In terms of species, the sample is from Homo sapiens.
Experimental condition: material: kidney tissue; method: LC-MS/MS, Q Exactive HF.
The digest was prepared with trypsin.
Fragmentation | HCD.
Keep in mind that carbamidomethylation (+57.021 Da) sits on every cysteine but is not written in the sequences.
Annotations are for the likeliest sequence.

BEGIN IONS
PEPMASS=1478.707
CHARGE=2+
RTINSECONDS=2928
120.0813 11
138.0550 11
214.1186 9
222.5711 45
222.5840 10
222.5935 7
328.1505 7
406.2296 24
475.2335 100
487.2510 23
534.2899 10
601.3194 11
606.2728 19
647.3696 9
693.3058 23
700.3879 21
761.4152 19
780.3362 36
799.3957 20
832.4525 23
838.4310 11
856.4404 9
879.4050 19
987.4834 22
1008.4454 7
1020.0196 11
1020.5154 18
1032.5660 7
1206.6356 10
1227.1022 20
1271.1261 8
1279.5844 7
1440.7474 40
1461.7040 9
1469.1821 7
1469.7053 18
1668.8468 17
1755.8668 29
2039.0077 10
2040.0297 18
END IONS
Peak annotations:
1440.7474  y14
1755.8668  y17
406.2296  y4
832.4525  y8
1227.1022  y24^2
761.4152  y7
1020.5154  y20^2 iso1
1469.7053  prec-17^2
1668.8468  y16
1020.0196  y20^2
2039.0077  y20
534.2899  y5
1206.6356  y12
214.1186  b2
647.3696  y6
1032.5660  y10
328.1505  internal-PET
1469.1821  prec-18^2
Ranked matches:
1. NVDSSPETSPSVSPMPHSSSIANLQTASK via the M+1 peak: 90%
Chemical formula: C122H199N35O48S | Monoisotopic mass: 2954.3927 Da | Bonds covered: 13 of 28 | Source protein: DmX-like protein 2 (DMXL2, Q8TDJ6) | Protein positions: 941-969 | Measured neutral mass: 2955.399 Da (M+1 peak)